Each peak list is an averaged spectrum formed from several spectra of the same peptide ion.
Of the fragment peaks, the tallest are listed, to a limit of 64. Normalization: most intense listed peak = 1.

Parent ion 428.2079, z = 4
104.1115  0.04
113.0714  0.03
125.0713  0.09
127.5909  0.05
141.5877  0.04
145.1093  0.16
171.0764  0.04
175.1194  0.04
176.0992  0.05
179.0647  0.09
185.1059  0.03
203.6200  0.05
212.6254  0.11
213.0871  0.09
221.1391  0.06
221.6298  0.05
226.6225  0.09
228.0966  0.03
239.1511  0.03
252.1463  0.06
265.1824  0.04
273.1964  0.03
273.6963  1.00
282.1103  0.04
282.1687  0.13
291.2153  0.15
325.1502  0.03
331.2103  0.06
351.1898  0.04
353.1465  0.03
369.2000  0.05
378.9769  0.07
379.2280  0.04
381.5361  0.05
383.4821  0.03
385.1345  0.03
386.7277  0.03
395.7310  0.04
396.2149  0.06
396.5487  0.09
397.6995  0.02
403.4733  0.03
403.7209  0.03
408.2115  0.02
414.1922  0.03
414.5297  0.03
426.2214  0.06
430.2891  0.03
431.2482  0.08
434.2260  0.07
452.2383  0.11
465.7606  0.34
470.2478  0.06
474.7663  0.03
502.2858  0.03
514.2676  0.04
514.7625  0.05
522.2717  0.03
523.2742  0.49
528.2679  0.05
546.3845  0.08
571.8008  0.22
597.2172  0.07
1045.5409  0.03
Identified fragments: y1 at 291.22 | y3 at 546.38 | y3++ at 273.70 | y4++ at 331.21 | y4+++ at 221.14 | y5++ at 395.73 | y6++ at 431.25 | y9+++ at 414.19 | b1 at 282.17 | b1++ at 141.59 | b2 at 369.20 | b2++ at 185.11 | b3 at 470.25 | y2-NH3 at 430.29 | y3-NH3++ at 265.18 | y5-H2O++ at 386.73 | y7-H3PO4++ at 465.76 | y8-H3PO4 at 1045.54 | y8-H3PO4++ at 523.27 | y9-H3PO4++ at 571.80 | b2-H2O at 351.19 | b2-H2O++ at 176.10 | b3-H2O at 452.24 | b3-H2O++ at 226.62 | int. PD at 213.09 | intact tag at 145.11 | y9+++ 13C at 414.53
Top candidate: (+144.10)-HSTPDS(+79.97)AEDVRK(+144.10), 0.95
Cleavages seen: 8 of 11
Protein match: Alpha-2-HS-glycoprotein (Ahsg, P29699)
Residues: 133-144

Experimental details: Taxonomy: Mus musculus. Fragmentation was carried out by HCD.